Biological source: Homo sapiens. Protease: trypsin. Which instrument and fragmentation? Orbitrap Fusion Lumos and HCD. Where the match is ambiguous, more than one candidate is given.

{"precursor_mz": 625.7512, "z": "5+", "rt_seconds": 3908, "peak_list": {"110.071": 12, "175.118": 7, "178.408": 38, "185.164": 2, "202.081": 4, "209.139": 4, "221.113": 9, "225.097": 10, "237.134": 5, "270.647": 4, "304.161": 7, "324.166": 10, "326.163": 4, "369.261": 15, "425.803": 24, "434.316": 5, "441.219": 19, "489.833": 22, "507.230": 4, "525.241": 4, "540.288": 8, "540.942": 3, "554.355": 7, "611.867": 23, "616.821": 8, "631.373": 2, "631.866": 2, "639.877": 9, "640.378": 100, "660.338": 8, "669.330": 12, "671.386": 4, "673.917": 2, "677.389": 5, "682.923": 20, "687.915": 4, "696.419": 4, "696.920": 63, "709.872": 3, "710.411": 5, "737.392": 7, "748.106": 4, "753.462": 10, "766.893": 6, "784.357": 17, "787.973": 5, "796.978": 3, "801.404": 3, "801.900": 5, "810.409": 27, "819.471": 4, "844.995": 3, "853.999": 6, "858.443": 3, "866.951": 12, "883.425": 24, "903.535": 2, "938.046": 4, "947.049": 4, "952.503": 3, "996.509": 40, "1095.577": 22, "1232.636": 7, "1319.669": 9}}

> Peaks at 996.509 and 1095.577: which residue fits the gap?
The match is valine (V): gap 99.068, residue mass 99.068.

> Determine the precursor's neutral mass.
It comes to 3123.720 Da, via (m/z − 1.00728) × 5.

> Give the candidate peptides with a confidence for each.
- [+304.2071]-K[+304.2071]LQEDGLLSNVSHVIVDEVHER, probability 0.99

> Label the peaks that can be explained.
* 175.118 = y1
* 304.161 = y2
* 441.219 = y3
* 221.113 = y3++
* 540.288 = y4
* 270.647 = y4++
* 669.330 = y5
* 784.357 = y6
* 883.425 = y7
* 996.509 = y8
* 1095.577 = y9
* 1232.636 = y10
* 616.821 = y10++
* 1319.669 = y11
* 660.338 = y11++
* 709.872 = y12++
* 766.893 = y13++
* 810.409 = y14++
* 866.951 = y15++
* 369.261 = b1++
* 425.803 = b2++
* 489.833 = b3++
* 554.355 = b4++
* 611.867 = b5++
* 640.378 = b6++
* 696.920 = b7++
* 753.462 = b8++
* 796.978 = b9++
* 853.999 = b10++
* 903.535 = b11++
* 947.049 = b12++
* 677.389 = b13+++
* 710.411 = b14+++
* 748.106 = b15+++
* 819.471 = b17+++
* 326.163 = y5-H2O++
* 801.404 = y14-H2O++
* 801.900 = y14-NH3++
* 858.443 = y15-NH3++
* 631.373 = b6-H2O++
* 631.866 = b6-NH3++
* 687.915 = b7-H2O++
* 787.973 = b9-H2O++
* 844.995 = b10-H2O++
* 938.046 = b12-H2O++
* 202.081 = int. SN
* 209.139 = int. HV-CO
* 225.097 = int. SH
* 237.134 = int. HV
* 324.166 = int. VSH
* 110.071 = imm H

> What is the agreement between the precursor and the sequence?
theoretical_mz=625.7507; error=+0.7 ppm.